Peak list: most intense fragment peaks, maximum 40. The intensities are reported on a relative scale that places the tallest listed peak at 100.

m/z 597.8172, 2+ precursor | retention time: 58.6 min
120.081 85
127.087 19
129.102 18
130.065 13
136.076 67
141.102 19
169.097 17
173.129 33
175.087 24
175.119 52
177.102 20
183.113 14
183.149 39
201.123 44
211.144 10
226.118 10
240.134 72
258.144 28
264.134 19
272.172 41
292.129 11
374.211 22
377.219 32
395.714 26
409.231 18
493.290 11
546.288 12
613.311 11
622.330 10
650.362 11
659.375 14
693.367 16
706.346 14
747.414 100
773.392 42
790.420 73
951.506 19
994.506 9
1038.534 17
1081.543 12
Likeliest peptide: ISGFPAEFK[+43.0058]R - very likely, 90%
Modifications: carbamylation on K9; Elemental formula: C55H83N15O15; Share of listed intensity explained: 51%; Cleavages seen: 8 of 9; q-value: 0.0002; Protein: AMP deaminase (PTSG_05863, F2UD04); Species: Salpingoeca rosetta; Precursor neutral mass: 1193.620 Da
Fragment matches: 175.119 is y1; 493.290 is y3; 622.330 is y4; 693.367 is y5; 790.420 is y6; 395.714 is y6(2+); 994.506 is y8; 1081.543 is y9; 201.123 is b2; 258.144 is b3; 773.392 is y6-17; 183.113 is b2-18; 240.134 is b3-18; 173.129 is a2; 141.102 is PA-28 internal; 169.097 is PA internal; 292.129 is SGF internal; 120.081 is immonium F

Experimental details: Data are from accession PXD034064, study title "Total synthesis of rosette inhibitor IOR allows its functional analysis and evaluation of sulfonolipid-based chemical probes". Proteolytic enzyme: trypsin.